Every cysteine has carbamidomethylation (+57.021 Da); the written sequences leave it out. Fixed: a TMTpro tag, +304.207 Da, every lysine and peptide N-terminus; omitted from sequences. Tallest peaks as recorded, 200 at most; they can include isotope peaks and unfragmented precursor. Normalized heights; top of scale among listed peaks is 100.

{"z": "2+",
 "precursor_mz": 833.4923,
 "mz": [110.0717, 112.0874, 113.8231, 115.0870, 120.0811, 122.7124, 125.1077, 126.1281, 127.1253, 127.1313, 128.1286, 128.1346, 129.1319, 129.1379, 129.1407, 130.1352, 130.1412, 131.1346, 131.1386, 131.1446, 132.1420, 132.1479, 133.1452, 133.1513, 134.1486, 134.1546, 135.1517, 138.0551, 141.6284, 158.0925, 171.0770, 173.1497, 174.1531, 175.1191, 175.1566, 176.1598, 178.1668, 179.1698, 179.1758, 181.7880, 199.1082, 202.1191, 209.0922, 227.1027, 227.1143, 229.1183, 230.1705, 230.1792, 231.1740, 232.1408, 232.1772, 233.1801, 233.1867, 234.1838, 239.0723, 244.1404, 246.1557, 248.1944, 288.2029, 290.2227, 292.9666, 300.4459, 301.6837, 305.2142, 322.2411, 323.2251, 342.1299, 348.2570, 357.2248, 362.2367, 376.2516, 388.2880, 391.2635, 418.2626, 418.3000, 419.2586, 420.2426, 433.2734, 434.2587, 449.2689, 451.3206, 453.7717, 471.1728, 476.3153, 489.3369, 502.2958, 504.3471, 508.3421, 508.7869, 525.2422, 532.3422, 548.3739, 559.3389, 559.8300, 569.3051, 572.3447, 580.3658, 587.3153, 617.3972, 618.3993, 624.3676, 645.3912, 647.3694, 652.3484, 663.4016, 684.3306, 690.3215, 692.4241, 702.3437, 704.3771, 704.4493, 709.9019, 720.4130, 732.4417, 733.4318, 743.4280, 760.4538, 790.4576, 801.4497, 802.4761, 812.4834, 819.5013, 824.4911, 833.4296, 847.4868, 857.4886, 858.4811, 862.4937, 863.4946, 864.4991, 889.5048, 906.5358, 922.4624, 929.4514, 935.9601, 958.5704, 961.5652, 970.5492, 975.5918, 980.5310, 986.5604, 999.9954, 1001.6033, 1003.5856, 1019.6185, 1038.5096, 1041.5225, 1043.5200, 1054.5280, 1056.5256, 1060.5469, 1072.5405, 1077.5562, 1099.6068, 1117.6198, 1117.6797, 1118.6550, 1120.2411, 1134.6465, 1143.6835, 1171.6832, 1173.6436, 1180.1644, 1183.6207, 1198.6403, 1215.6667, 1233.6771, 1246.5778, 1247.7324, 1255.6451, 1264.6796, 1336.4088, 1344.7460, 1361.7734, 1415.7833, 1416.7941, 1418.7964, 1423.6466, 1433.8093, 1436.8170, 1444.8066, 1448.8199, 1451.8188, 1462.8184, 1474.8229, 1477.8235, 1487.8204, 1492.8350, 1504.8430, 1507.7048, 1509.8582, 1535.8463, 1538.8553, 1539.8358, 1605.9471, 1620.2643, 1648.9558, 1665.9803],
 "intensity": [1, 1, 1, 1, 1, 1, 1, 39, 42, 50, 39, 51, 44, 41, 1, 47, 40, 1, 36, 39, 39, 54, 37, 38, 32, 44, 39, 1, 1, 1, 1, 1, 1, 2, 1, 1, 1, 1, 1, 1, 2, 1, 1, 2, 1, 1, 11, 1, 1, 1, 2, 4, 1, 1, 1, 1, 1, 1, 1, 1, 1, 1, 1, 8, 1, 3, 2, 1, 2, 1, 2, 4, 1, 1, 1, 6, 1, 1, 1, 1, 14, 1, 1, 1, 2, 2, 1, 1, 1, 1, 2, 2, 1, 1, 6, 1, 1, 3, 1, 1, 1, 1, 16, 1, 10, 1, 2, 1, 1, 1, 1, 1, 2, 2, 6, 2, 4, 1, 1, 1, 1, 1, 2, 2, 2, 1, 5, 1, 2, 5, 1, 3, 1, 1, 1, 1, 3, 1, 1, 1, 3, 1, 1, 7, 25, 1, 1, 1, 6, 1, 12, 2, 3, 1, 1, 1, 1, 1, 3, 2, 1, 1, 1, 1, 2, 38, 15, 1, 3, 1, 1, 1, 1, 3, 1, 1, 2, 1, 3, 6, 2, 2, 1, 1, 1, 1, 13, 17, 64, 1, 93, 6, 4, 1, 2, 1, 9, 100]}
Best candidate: NLDISRPDK
Est. probability: 99%
Not ruled out: none found
Chemical formula: C60[13C]14H126N16[15N]4O22 | Monoisotopic mass: 1664.9707 Da | Matched intensity: 72% | Backbone bonds with an ion: 7 of 8 | Species: Homo sapiens | Observed mass: 1664.970 Da | Residues whose order the peaks leave open: P7-D8
Assignments: R-NH3 immonium 112.0874, reporter ion 126.1281, reporter ion 127.1253, reporter ion 127.1313, reporter ion 128.1286, reporter ion 128.1346, reporter ion 129.1319, reporter ion 129.1379, reporter ion 129.1407, reporter ion 130.1352, reporter ion 130.1412, reporter ion 131.1346, reporter ion 131.1386, reporter ion 131.1446, reporter ion 132.1420, reporter ion 132.1479, reporter ion 133.1452, reporter ion 133.1513, reporter ion 134.1486, reporter ion 134.1546, reporter ion 135.1517, intact tag 305.2142, ISR internal 357.2248, a_1+ 391.2635, b_1+ 419.2586, y_1+ 451.3206, y_5++ 453.7717, b_6++ 502.2958, a_2+ 504.3471, b_2+ 532.3422, y_8++ 624.3676, y_3-H2O+ 645.3912, b_3+ 647.3694, y_3+ 663.4016, b_4-NH3+ 743.4280, b_4+ 760.4538, y_4-NH3+ 802.4761, y_4+ 819.5013, parent-H2O++ 824.4911, b_5+ 847.4868, y_5-NH3+ 889.5048, y_5+ 906.5358, a_6+ 975.5918, b_6-NH3+ 986.5604, y_6-H2O+ 1001.6033, b_6+ 1003.5856, y_6+ 1019.6185, y_7-NH3+ 1117.6198, y_7+ 1134.6465, b_8-NH3+ 1198.6403, b_8+ 1215.6667, y_8+ 1247.7324, parent+ 1665.9803

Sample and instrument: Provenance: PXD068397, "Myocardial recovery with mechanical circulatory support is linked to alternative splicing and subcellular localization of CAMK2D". The analysed material came from Homo sapiens. Protease for the digest: trypsin. Mass spectrometer: Q Exactive HF-X. Note that fragments of known charge are reported as if singly charged.